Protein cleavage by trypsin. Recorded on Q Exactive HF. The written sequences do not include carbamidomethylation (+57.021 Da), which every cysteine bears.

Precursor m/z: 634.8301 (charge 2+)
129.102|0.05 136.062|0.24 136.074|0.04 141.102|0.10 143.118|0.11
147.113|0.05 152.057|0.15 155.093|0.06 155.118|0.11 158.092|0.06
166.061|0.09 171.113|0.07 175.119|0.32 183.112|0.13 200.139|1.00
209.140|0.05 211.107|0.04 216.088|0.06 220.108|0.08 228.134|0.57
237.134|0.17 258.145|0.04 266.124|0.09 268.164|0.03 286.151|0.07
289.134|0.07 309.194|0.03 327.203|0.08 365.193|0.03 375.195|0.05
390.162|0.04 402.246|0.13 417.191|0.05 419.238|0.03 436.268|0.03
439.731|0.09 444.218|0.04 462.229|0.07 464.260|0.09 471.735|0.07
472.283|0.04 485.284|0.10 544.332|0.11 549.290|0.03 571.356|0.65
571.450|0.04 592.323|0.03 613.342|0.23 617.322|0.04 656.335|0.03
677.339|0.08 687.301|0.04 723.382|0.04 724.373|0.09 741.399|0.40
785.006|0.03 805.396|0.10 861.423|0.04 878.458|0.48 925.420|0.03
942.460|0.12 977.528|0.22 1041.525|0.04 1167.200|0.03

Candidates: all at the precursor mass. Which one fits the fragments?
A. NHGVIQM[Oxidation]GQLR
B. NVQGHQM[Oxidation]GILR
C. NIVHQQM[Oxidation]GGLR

Pick C, NIVHQQM[Oxidation]GGLR. Matched b and y ion counts: 1 for A, 1 for B and 12 for C.

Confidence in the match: confident
Peaks accounted for: 175.119 is y1, 402.246 is y4, 549.290 is y5, 677.339 is y6, 805.396 is y7, 942.460 is y8, 471.735 is y8²⁺, 1041.525 is y9, 228.134 is b2, 327.203 is b3, 464.260 is b4, 592.323 is b5, 158.092 is y1-NH3, 485.284 is y5-CH4SO, 613.342 is y6-CH4SO, 741.399 is y7-CH4SO, 878.458 is y8-CH4SO, 925.420 is y8-NH3, 439.731 is y8-CH4SO²⁺, 977.528 is y9-CH4SO, 211.107 is b2-NH3, 309.194 is b3-H2O, 200.139 is a2, 436.268 is a4, 365.193 is int. VHQ